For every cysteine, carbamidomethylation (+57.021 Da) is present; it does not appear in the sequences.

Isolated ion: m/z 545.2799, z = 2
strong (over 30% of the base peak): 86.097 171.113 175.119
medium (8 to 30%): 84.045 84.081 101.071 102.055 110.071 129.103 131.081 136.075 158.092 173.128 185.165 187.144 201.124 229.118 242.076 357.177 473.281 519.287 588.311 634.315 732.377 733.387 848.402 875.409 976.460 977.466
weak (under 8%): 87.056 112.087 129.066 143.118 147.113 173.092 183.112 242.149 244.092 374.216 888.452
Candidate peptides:
#1 LGADVDTAATR | 99%
Error: -0.9 ppm; Measured neutral mass: 1088.545 Da
Assigned peaks:
mz,ion
86.10,L/I immonium
171.11,b2
175.12,y1
634.32,y6
519.29,y5
733.39,y7
977.47,y10 isotope
101.07,int. GA-CO
357.18,b4
976.46,y10
848.40,y8
158.09,y1-NH3
129.07,int. GA
143.12,a2
244.09,int. GAD
173.09,int. TA
242.15,b3
112.09,R-NH3 immonium

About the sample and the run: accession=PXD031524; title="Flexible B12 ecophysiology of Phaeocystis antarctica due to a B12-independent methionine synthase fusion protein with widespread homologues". Sample from Phaeocystis antarctica. enzyme=trypsin. The measurements were made on Q Exactive.